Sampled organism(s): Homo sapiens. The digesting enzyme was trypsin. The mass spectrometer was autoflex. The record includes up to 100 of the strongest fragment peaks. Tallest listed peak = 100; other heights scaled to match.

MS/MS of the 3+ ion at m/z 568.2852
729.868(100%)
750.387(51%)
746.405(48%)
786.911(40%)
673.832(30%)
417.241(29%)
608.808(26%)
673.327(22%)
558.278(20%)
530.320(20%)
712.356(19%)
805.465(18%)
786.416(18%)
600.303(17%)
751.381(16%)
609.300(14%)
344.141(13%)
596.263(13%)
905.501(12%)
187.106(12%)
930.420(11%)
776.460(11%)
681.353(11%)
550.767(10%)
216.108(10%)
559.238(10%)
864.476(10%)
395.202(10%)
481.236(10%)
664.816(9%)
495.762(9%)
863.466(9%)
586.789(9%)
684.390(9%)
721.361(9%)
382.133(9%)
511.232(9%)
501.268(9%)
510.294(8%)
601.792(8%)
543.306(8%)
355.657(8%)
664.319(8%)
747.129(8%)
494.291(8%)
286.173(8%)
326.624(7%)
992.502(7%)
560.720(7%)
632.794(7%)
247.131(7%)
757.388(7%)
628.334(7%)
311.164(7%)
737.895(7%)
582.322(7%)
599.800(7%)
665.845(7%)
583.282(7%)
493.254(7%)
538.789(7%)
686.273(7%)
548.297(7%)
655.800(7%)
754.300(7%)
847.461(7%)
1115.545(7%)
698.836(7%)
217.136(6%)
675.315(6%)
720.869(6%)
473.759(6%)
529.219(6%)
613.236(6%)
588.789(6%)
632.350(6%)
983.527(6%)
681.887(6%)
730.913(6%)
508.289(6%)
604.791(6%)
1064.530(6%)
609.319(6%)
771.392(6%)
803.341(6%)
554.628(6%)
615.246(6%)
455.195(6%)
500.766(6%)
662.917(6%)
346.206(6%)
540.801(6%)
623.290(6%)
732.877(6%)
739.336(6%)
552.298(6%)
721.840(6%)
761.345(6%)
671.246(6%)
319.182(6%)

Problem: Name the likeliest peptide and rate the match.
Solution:
* MLLETDHINQIGYR, probability 99%

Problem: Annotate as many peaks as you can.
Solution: 217.14 [a2]; 395.20 [y3]; 493.25 [HINQ internal]; 500.77 [y8^2]; 508.29 [y4]; 558.28 [y9^2]; 599.80 [y10-H2O^2]; 600.30 [y10-NH3^2]; 608.81 [y10^2]; 664.32 [y11-H2O^2]; 664.82 [y11-NH3^2]; 673.33 [y11^2]; 673.83 [y11^2 13C]; 720.87 [y12-H2O^2]; 721.36 [y12-NH3^2]; 729.87 [y12^2]; 750.39 [y6]; 786.42 [y13^2]; 863.47 [y7]; 864.48 [y7 13C]; 1115.55 [y9]

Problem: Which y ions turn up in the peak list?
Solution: y3, y4, y6, y7, y8, y9, y10, y11, y12 and y13.

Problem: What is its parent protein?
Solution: Mediator of RNA polymerase II transcription subunit 23 (MED23, Q9ULK4), residues 796 to 809.

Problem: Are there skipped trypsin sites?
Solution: No site was missed.